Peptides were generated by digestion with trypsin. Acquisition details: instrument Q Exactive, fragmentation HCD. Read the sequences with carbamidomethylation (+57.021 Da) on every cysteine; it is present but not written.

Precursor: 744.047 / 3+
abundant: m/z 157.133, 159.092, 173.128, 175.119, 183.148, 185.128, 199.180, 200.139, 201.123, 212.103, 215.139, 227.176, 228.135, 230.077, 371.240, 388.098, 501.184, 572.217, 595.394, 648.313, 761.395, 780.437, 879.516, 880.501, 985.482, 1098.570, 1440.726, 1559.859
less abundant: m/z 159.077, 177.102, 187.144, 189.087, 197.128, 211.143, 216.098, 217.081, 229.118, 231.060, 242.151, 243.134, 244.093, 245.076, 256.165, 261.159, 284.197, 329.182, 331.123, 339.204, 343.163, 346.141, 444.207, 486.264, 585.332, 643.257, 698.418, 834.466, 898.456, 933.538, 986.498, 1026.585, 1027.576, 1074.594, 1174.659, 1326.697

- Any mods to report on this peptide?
  The answer is no.

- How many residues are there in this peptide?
  18 residues.

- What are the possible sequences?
  ALEDFTLDNILSHIYYFR
Estimated confidence: secure

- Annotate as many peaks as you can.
  157.133 (a2), 175.119 (y1), 185.128 (b2), 343.163 (int(LDN)), 444.207 (int(TLDN)), 648.313 (y4), 761.395 (y5), 898.456 (y6), 985.482 (y7), 1098.570 (y8), 1440.726 (y11)
Probable co-eluting peptide: ATTAALLLEAQAATGFLVDPVR/3 at m/z 743.42, with 371.240 (y3), 486.264 (y4), 585.332 (y5), 698.418 (y6), 1074.594 (y10)